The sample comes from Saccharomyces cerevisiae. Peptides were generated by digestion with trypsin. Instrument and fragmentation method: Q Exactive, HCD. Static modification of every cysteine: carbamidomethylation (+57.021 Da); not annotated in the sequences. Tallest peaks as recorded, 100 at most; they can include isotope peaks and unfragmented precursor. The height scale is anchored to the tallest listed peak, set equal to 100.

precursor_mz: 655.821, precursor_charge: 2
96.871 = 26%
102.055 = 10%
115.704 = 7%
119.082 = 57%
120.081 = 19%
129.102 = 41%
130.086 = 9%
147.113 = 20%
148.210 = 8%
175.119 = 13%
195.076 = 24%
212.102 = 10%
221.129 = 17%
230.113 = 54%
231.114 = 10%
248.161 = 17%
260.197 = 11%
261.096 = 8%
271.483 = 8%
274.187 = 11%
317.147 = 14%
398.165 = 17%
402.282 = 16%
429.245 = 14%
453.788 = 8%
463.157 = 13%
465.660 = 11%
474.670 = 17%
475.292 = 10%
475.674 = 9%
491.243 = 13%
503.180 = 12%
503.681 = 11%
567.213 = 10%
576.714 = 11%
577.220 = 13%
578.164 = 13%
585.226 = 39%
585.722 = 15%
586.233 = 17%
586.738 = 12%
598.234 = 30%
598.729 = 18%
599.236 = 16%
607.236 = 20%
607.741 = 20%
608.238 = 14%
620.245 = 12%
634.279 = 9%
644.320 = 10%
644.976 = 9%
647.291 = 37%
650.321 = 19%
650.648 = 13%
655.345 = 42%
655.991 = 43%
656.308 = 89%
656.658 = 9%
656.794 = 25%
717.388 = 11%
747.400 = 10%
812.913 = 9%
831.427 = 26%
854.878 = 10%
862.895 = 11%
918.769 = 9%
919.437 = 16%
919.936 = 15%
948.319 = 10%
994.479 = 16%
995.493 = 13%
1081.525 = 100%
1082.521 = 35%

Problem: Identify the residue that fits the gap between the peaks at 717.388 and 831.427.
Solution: Taking the difference yields 114.039, in agreement with asparagine (N), residue mass 114.043.

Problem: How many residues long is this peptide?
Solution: Length: 11 residues.

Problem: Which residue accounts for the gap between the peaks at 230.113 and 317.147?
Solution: A difference of 87.034 is observed; it matches serine (S), residue mass 87.032.

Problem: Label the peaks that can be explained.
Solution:
147.11 y(1) +K
260.20 y(2) +L
717.39 y(6)
831.43 y(7) +N
1081.53 y(9) +SY
230.11 b(2) +TQ
317.15 b(3) +S
129.10 y(1)-H2O
130.09 y(1)-NH3
212.10 b(2)-H2O
577.22 b(5)-NH3
231.11 b(2) isotope
1082.52 y(9) isotope

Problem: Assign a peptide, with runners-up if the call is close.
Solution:
1. TQSYNNQNTLK (prob. 99%)

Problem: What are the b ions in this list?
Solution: b2 and b3.

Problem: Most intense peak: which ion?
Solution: That's y(9) at m/z 1081.525, in other words the last 9 residues (SYNNQNTLK), charge 1+.

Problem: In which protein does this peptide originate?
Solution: Ribonucleases P/MRP protein subunit POP1 (POP1, P41812), residues 501 to 511.